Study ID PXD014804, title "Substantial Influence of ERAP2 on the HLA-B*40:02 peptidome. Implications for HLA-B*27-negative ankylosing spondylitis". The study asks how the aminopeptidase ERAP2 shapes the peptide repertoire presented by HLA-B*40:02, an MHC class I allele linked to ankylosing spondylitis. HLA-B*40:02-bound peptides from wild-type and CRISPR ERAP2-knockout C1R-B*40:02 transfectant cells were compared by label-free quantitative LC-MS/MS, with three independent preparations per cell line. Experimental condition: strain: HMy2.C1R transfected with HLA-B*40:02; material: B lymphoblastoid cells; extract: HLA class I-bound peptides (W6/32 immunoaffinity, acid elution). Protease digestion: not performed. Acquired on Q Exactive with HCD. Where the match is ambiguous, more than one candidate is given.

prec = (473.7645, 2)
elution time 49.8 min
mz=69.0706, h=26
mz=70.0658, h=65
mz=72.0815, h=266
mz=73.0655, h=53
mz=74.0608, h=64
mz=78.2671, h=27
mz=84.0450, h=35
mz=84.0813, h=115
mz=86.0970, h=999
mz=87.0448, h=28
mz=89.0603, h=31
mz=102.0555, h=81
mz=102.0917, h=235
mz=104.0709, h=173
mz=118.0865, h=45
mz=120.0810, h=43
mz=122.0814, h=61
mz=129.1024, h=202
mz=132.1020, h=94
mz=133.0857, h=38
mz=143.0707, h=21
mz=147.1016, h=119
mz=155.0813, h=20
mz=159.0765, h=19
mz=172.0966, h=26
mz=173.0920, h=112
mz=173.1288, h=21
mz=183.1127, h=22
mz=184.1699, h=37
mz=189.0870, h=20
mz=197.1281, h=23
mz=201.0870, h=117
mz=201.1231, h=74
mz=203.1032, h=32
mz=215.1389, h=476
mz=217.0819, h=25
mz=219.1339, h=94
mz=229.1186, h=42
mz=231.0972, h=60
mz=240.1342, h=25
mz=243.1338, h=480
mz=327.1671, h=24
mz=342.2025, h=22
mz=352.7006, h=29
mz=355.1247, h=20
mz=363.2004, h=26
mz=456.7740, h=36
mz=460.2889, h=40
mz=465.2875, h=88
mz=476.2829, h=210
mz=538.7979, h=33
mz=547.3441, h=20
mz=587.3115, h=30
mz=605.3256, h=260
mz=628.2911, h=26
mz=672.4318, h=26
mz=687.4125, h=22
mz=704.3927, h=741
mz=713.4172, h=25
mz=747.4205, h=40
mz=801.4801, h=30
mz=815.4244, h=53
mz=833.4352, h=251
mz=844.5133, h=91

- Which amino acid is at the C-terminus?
  L/I, that is, leucine or isoleucine.

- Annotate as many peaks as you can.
    72.0815 imm V
  74.0608 imm T
  84.0450 imm E-H2O
  86.0970 imm L/I
  102.0555 imm E
  132.1020 y1
  201.1231 y2-H2O
  203.1032 ET-CO internal
  215.1389 a2
  219.1339 y2
  229.1186 EV internal
  231.0972 ET internal
  243.1338 b2
  342.2025 b3
  352.7006 y6(2+)
  476.2829 y4
  587.3115 y5-H2O
  605.3256 y5
  704.3927 y6
  815.4244 b7
  833.4352 y7

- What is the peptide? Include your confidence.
  IEVETRSL
Reliability: confident, 99%

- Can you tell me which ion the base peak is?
  You are looking at imm L/I at m/z 86.0970, which corresponds to the immonium ion of leucine or isoleucine.

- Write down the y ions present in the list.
  y1, y2, y4, y5, y6 and y7.